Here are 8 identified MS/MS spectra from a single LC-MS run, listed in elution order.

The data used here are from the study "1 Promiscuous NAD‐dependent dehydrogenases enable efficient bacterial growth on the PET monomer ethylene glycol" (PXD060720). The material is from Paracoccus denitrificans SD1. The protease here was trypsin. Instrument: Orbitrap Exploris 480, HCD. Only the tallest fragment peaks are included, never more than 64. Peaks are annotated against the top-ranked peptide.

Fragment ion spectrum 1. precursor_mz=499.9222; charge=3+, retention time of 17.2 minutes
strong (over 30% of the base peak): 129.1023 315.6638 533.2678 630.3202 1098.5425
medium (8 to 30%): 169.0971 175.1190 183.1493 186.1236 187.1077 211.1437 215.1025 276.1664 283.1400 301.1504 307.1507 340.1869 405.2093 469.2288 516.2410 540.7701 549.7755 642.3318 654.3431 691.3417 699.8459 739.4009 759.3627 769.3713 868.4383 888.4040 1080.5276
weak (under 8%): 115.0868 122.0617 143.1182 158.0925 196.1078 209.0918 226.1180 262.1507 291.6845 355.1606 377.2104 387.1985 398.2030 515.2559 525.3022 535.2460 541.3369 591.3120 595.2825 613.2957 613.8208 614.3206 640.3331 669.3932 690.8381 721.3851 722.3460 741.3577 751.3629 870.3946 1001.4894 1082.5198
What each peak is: 175.1190 [y(1) +R], 276.1664 [y(2) +T], 405.2093 [y(3) +E], 533.2678 [y(4) +Q], 630.3202 [y(5) +P], 315.6638 [y(5)(2+)], 759.3627 [y(6) +E], 888.4040 [y(7) +E], 1001.4894 [y(8) +L], 1098.5425 [y(9) +P], 549.7755 [y(9)(2+)], 613.8208 [y(10)(2+) +K], 642.3318 [y(11)(2+) +G], 699.8459 [y(12)(2+) +D], 215.1025 [b(2) +VD], 739.4009 [b(7)], 868.4383 [b(8) +E], 158.0925 [y(1)-17], 387.1985 [y(3)-18], 515.2559 [y(4)-18], 516.2410 [y(4)-17], 613.2957 [y(5)-17], 307.1507 [y(5)-17(2+)], 741.3577 [y(6)-18], 870.3946 [y(7)-18], 1080.5276 [y(9)-18], 540.7701 [y(9)-18(2+)], 690.8381 [y(12)-18(2+)], 721.3851 [b(7)-18], 187.1077 [a(2)], 183.1493 [internal-PL-28], 186.1236 [internal-GK], 211.1437 [internal-PL], 226.1180 [internal-PQ], 301.1504 [internal-DGK], 340.1869 [internal-PLE], 355.1606 [internal-EPQ], 398.2030 [internal-DGKP], 469.2288 [internal-PLEE], 614.3206 [y(10)(2+) isotope]
Peptide matches:
1. VDGKPLEEPQETR	confident
Modified residues: none
Error: -1.5 ppm

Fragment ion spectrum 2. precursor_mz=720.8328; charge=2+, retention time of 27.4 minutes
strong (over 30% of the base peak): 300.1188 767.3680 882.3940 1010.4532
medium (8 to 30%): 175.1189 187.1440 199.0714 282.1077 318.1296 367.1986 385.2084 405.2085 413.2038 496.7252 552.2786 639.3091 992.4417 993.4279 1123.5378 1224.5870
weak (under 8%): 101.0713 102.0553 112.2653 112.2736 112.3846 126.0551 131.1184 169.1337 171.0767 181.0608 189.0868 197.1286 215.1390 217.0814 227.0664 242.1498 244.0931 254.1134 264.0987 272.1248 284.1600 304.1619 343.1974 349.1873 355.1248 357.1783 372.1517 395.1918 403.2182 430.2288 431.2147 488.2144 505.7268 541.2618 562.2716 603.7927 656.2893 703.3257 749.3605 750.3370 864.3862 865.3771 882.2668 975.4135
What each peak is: 175.1189 [y(1) +R], 304.1619 [y(2) +E], 405.2085 [y(3) +T], 552.2786 [y(4) +F], 639.3091 [y(5) +S], 767.3680 [y(6) +Q], 882.3940 [y(7) +D], 1010.4532 [y(8) +Q], 505.7268 [y(8)(2+)], 1123.5378 [y(9) +I], 562.2716 [y(9)(2+)], 1224.5870 [y(10) +T], 217.0814 [b(2) +ES], 318.1296 [b(3) +T], 431.2147 [b(4) +I], 749.3605 [y(6)-18], 750.3370 [y(6)-17], 864.3862 [y(7)-18], 992.4417 [y(8)-18], 993.4279 [y(8)-17], 496.7252 [y(8)-18(2+)], 603.7927 [y(10)-18(2+)], 199.0714 [b(2)-18], 300.1188 [b(3)-18], 413.2038 [b(4)-18], 541.2618 [b(5)-18], 656.2893 [b(6)-18], 102.0553 [a(1)], 189.0868 [a(2)], 403.2182 [a(4)], 187.1440 [internal-TI-28], 197.1286 [internal-TI-18], 215.1390 [internal-TI], 242.1498 [internal-IQ], 244.0931 [internal-QD], 343.1974 [internal-TIQ], 357.1783 [internal-IQD], 372.1517 [internal-QDQ], 430.2288 [internal-STIQ], 101.0713 [immonium Q]
Peptide matches:
1. ESTIQDQSFTER	confident
Modified residues: none
Error: -1.3 ppm

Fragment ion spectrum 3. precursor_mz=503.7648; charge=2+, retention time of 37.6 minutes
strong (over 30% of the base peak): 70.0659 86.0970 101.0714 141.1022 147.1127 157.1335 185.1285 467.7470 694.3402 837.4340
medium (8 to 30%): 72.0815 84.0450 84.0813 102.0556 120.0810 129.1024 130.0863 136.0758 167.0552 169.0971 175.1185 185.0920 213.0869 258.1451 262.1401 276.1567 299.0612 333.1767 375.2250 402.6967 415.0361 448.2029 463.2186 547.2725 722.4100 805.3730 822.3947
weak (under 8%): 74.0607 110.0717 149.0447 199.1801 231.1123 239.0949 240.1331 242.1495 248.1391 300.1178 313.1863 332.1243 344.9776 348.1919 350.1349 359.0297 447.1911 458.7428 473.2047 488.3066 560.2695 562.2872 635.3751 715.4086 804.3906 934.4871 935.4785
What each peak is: 147.1127 [y(1) +K], 262.1401 [y(2) +D], 333.1767 [y(3) +A], 448.2029 [y(4) +D], 547.2725 [y(5) +V], 694.3402 [y(6) +F], 822.3947 [y(7) +Q], 935.4785 [y(8) +L], 185.1285 [b(2) +AL], 313.1863 [b(3) +Q], 129.1024 [y(1)-18], 130.0863 [y(1)-17], 804.3906 [y(7)-18], 805.3730 [y(7)-17], 402.6967 [y(7)-18(2+)], 157.1335 [a(2)], 242.1495 [internal-LQ], 72.0815 [immonium V], 84.0450 [immonium Q-17], 84.0813 [immonium K-17], 86.0970 [immonium L/I], 101.0714 [immonium Q], 120.0810 [immonium F]
Peptide matches:
1. ALQFVDADK	confident
Modified residues: none
Error: +1.9 ppm

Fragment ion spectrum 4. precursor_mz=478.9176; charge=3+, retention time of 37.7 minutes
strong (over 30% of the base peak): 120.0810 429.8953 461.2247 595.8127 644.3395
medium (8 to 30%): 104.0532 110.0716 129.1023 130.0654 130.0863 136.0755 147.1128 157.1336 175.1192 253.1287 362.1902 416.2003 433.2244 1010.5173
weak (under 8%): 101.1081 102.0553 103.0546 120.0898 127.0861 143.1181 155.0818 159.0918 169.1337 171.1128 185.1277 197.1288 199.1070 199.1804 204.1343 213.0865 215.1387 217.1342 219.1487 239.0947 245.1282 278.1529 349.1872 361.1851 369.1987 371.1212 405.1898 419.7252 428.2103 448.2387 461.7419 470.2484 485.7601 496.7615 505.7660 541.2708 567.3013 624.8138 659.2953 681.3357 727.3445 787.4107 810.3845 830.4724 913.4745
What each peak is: 147.1128 [y(1) +K], 278.1529 [y(2) +M], 349.1872 [y(3) +A], 567.3013 [y(10)(2+)], 595.8127 [y(11)(2+) +G], 644.3395 [y(12)(2+) +P], 429.8953 [y(12)(3+)], 245.1282 [b(2) +FP], 129.1023 [y(1)-18], 130.0863 [y(1)-17], 217.1342 [a(2)], 127.0861 [internal-PG-28], 155.0818 [internal-PG], 197.1288 [internal-LT-18], 215.1387 [internal-LT], 101.1081 [immonium K], 102.0553 [immonium E], 104.0532 [immonium M], 120.0810 [immonium F]
Peptide matches:
1. FPGSRPELTTAMK	confident
Modified residues: none
Error: -1.9 ppm

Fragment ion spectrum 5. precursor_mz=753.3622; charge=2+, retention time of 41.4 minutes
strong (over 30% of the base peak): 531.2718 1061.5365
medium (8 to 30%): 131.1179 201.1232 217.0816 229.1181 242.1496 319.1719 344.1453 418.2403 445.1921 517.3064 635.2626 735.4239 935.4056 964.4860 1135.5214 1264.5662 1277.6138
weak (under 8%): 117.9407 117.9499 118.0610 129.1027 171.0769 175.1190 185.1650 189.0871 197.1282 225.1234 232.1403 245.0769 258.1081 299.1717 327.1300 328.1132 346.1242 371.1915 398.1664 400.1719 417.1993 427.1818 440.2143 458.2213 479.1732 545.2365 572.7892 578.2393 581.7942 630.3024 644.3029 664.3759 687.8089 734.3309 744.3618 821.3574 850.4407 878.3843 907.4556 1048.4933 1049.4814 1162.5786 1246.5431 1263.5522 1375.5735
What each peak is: 175.1190 [y(1) +R], 232.1403 [y(2) +G], 319.1719 [y(3) +S], 418.2403 [y(4) +V], 517.3064 [y(5) +V], 664.3759 [y(6) +F], 850.4407 [y(8) +DA], 907.4556 [y(9) +G], 964.4860 [y(10) +G], 1061.5365 [y(11) +P], 531.2718 [y(11)(2+)], 1162.5786 [y(12) +T], 581.7942 [y(12)(2+)], 1277.6138 [y(13) +D], 229.1181 [b(2) +VE], 344.1453 [b(3) +D], 445.1921 [b(4) +T], 572.7892 [y(12)-18(2+)], 630.3024 [y(13)-18(2+)], 427.1818 [b(4)-18], 201.1232 [a(2)], 417.1993 [a(4)], 744.3618 [parent-18(2+)], 189.0871 [internal-DT-28], 217.0816 [internal-DT], 245.0769 [internal-ED], 327.1300 [internal-PGGD], 328.1132 [internal-EDT-18], 346.1242 [internal-EDT], 398.1664 [internal-PGGDA], 545.2365 [internal-PGGDAF]
Peptide matches:
1. VEDTPGGDAFVVSGR	confident
Modified residues: none
Error: -3.9 ppm

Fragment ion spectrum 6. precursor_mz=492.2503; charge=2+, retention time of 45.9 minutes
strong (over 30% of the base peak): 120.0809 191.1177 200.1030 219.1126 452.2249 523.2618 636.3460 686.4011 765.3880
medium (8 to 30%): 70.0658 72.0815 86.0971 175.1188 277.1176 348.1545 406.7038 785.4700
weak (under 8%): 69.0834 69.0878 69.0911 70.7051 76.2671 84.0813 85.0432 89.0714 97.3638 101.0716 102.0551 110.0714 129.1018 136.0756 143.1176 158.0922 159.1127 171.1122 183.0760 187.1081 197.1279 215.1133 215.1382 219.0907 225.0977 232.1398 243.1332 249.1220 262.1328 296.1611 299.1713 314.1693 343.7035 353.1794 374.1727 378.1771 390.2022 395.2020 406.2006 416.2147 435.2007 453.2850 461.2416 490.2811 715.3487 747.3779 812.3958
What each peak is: 175.1188 [y(1) +R], 232.1398 [y(2) +G], 395.2020 [y(3) +Y], 452.2249 [y(4) +G], 523.2618 [y(5) +A], 262.1328 [y(5)(2+)], 636.3460 [y(6) +L], 765.3880 [y(7) +E], 219.1126 [b(2) +AF], 348.1545 [b(3) +E], 461.2416 [b(4) +L], 158.0922 [y(1)-17], 215.1133 [y(2)-17], 378.1771 [y(3)-17], 435.2007 [y(4)-17], 747.3779 [y(7)-18], 191.1177 [a(2)], 215.1382 [internal-EL-28], 243.1332 [internal-EL], 249.1220 [internal-FE-28], 277.1176 [internal-FE], 296.1611 [internal-ELA-18], 314.1693 [internal-ELA], 390.2022 [internal-FEL], 86.0971 [immonium L/I], 102.0551 [immonium E], 120.0809 [immonium F], 136.0756 [immonium Y]
Peptide matches:
1. AFELAGYGR	confident
Modified residues: none
Error: -1.2 ppm
Probable co-eluting peptide: AQVPVLMAR (2+), giving 200.1030 [b(2)], 299.1713 [b(3)], 490.2811 [y(4)], 686.4011 [y(6)], 785.4700 [y(7)]

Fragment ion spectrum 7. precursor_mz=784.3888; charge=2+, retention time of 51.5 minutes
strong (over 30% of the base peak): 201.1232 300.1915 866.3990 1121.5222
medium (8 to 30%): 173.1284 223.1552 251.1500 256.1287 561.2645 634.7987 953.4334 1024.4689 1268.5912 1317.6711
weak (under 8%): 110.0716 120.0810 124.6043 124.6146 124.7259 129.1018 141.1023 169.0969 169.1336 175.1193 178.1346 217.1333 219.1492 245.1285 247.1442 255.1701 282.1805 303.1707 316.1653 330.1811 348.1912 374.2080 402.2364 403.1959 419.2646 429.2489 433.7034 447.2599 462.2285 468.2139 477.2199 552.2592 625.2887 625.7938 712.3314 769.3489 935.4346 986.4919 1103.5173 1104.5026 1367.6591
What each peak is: 175.1193 [y(1) +R], 462.2285 [y(4) +ASE], 625.2887 [y(5) +Y], 712.3314 [y(6) +S], 769.3489 [y(7) +G], 866.3990 [y(8) +P], 433.7034 [y(8)(2+)], 953.4334 [y(9) +S], 477.2199 [y(9)(2+)], 1024.4689 [y(10) +A], 1121.5222 [y(11) +P], 561.2645 [y(11)(2+)], 1268.5912 [y(12) +F], 634.7987 [y(12)(2+)], 1367.6591 [y(13) +V], 201.1232 [b(2) +TV], 300.1915 [b(3) +V], 447.2599 [b(4) +F], 468.2139 [y(9)-18(2+)], 1103.5173 [y(11)-18], 1104.5026 [y(11)-17], 552.2592 [y(11)-18(2+)], 625.7938 [y(12)-18(2+)], 282.1805 [b(3)-18], 429.2489 [b(4)-18], 173.1284 [a(2)], 419.2646 [a(4)], 141.1023 [internal-PA-28], 169.0969 [internal-PA], 217.1333 [internal-FP-28], 219.1492 [internal-VF-28], 245.1285 [internal-FP], 247.1442 [internal-VF], 256.1287 [internal-PAS], 316.1653 [internal-FPA], 403.1959 [internal-FPAS], 120.0810 [immonium F]
Peptide matches:
1. TVVFPASPGSYASER	confident
Modified residues: none
Error: -3.0 ppm

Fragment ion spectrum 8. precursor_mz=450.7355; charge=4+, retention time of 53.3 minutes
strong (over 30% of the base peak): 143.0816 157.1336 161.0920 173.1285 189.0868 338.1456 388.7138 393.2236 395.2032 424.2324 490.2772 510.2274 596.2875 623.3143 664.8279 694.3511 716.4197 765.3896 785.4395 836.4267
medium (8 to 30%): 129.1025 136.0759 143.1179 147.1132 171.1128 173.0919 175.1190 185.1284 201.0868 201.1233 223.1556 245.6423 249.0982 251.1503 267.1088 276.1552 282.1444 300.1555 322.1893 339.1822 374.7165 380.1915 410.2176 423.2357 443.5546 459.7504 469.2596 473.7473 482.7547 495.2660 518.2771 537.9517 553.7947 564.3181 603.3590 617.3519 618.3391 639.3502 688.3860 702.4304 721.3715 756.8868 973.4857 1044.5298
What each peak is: 175.1190 [y(1) +R], 395.2032 [y(3) +GY], 510.2274 [y(4) +D], 623.3143 [y(5) +L], 694.3511 [y(6) +A], 765.3896 [y(7) +A], 836.4267 [y(8) +A], 973.4857 [y(9) +H], 1044.5298 [y(10) +A], 664.8279 [y(12)(2+) +HF], 443.5546 [y(12)(3+)], 721.3715 [y(13)(2+) +L], 756.8868 [y(14)(2+) +A], 537.9517 [y(15)(3+) +V], 189.0868 [b(2) +ST], 482.7547 [b(9)(2+)], 518.2771 [b(10)(2+) +A], 553.7947 [b(11)(2+) +A], 473.7473 [b(9)-18(2+)], 161.0920 [a(2)], 143.0816 [internal-AA], 143.1179 [internal-VA-28], 157.1336 [internal-AL-28], 171.1128 [internal-VA], 173.1285 [internal-TV-28], 185.1284 [internal-AL], 201.1233 [internal-TV], 223.1556 [internal-LH-28], 251.1503 [internal-LH], 300.1555 [internal-ALD], 322.1893 [internal-ALH], 469.2596 [internal-ALHF], 136.0759 [immonium Y]
Peptide matches:
1. STVALHFAHAAALDGYR	confident
Modified residues: none
Error: +0.8 ppm